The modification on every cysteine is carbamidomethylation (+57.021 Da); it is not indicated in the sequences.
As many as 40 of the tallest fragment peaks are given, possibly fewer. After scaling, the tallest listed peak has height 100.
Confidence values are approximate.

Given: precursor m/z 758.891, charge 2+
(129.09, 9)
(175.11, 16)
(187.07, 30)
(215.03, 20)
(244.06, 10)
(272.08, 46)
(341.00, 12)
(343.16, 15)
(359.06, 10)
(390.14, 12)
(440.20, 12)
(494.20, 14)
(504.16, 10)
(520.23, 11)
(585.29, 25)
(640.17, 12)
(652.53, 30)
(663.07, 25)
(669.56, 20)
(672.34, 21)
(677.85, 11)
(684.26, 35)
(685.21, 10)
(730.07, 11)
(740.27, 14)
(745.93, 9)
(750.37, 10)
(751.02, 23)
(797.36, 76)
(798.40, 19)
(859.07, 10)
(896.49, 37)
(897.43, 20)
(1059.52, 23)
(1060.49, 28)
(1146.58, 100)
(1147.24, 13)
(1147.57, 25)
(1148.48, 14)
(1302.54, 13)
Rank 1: DVGVSYVIVGHSER
Estimated probability: 0.99
Modifications: none; Calculated monoisotopic mass: 1515.7682 Da; Matched intensity: 60%; Backbone bonds with an ion: 9 of 13; Protein match: Triosephosphate isomerase (tpiA, Q115Y7); Protein positions: 86-99; Measured neutral mass: 1515.767 Da; Residues the ladder does not order: D1-V2, G10-E13
Peak identities:
(129.09, 9) <?>
(175.11, 16) <y1>
(187.07, 30) <a2>
(215.03, 20) <b2>
(244.06, 10) <a3>
(272.08, 46) <b3>
(341.00, 12) <?>
(343.16, 15) <a4>
(359.06, 10) <?>
(390.14, 12) <y7-H2O++>
(440.20, 12) <b5-H2O>
(494.20, 14) <?>
(504.16, 10) <?>
(520.23, 11) <?>
(585.29, 25) <y5>
(640.17, 12) <?>
(652.53, 30) <?>
(663.07, 25) <?>
(669.56, 20) <?>
(672.34, 21) <?>
(677.85, 11) <?>
(684.26, 35) <y6>
(685.21, 10) <y6 iso1>
(730.07, 11) <?>
(740.27, 14) <?>
(745.93, 9) <?>
(750.37, 10) <?>
(751.02, 23) <?>
(797.36, 76) <y7>
(798.40, 19) <y7 iso1>
(859.07, 10) <?>
(896.49, 37) <y8>
(897.43, 20) <y8 iso1>
(1059.52, 23) <y9>
(1060.49, 28) <?>
(1146.58, 100) <y10>
(1147.24, 13) <?>
(1147.57, 25) <?>
(1148.48, 14) <?>
(1302.54, 13) <y12>

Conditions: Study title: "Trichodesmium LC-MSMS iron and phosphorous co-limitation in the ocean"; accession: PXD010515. The material is from Trichodesmium erythraeum IMS101. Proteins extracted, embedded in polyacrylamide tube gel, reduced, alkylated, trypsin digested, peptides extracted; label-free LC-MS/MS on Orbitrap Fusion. Experimental condition: strain: IMS101. The digest was prepared with trypsin. Note that the instrument was Orbitrap Fusion. Fragment tolerance: 0.5 m/z.